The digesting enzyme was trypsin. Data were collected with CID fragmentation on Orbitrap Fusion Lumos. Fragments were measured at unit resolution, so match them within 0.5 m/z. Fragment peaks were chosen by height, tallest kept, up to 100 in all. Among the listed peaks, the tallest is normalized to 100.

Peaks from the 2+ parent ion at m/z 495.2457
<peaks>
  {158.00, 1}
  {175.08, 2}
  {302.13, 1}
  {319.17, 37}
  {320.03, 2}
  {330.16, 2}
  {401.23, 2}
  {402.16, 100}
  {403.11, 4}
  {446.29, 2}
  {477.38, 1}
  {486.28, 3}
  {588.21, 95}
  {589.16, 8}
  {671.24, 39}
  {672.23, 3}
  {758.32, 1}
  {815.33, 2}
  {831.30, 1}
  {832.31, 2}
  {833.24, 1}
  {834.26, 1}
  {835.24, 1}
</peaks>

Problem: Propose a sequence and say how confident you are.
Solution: (tmt)-GDPGDSGR
Confidence: confident, 98%

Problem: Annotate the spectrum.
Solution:
175.08 y1
319.17 y3
588.21 y6
402.16 b2
671.24 b5
758.32 b6
815.33 b7
486.28 p-H2O²⁺
403.11 b2 isotope
589.16 y6 isotope
672.23 b5 isotope